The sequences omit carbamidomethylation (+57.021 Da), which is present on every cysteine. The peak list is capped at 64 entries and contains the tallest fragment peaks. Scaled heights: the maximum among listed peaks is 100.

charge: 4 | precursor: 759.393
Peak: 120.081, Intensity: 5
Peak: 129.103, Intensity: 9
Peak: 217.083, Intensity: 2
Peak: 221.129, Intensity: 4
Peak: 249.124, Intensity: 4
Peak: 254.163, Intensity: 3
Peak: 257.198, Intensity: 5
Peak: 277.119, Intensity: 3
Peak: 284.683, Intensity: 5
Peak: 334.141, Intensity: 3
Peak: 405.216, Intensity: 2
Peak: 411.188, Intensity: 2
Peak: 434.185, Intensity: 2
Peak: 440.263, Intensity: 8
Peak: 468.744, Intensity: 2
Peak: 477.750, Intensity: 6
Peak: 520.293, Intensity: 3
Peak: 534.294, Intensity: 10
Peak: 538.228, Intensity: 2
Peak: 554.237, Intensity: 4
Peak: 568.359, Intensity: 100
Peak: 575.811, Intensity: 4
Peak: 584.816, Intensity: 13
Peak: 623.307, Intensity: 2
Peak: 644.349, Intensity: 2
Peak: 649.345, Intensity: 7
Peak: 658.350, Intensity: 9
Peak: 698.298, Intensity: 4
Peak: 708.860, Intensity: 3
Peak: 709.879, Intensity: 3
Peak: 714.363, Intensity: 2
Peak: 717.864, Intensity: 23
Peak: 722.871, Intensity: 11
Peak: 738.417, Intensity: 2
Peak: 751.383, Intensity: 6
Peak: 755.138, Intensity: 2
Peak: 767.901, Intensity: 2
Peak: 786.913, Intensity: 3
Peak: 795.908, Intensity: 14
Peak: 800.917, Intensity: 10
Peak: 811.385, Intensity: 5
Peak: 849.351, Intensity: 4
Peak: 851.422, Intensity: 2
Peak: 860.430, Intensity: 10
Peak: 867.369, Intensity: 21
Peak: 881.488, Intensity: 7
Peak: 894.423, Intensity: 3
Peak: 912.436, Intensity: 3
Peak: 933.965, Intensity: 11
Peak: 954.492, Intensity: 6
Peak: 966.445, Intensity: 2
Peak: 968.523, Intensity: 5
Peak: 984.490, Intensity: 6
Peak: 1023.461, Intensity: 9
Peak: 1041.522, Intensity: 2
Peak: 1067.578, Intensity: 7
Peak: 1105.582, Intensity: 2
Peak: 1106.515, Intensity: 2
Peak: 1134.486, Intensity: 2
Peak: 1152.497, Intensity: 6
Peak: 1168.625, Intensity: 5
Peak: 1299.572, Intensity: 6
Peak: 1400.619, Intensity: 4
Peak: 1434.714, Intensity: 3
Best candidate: KKPPSEASELTFEGVPMTHSPTDPRPAK
Estimated probability: 99%
Formula: C133H212N36O43S
Theoretical neutral mass: 3033.5230 Da
Organism: Homo sapiens
Order taken from the database: P3-A7, S8-E9, P16-T18, P21-D23, P24-K28
Fragment assignments: 120.081 imm. F, 129.103 b2^2, 217.083 internal SE, 221.129 internal TF-CO, 249.124 internal TF, 254.163 internal PR, 257.198 b2, 277.119 internal FE, 284.683 y5^2, 334.141 internal FEG, 411.188 internal PPSE, 468.744 b9-H2O^2, 477.750 b9^2, 534.294 b10^2, 554.237 internal PMTHS, 568.359 y5, 575.811 b11-H2O^2, 584.816 b11^2, 649.345 b12-H2O^2, 658.350 b12^2, 708.860 y13-H2O^2, 714.363 b13-NH3^2, 717.864 y13^2, 722.871 b13^2, 738.417 b7, 751.383 b14^2, 755.138 p-NH3^4, 795.908 y15^2, 800.917 b15^2, 851.422 y16-H2O^2, 860.430 y16^2, 881.488 y8, 933.965 y17^2, 954.492 b9, 968.523 y9, 984.490 y18^2, 1067.578 b10, 1105.582 y10, 1168.625 b11, 1434.714 y13

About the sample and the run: Sample: Homo sapiens. For these spectra the fragmentation method was HCD.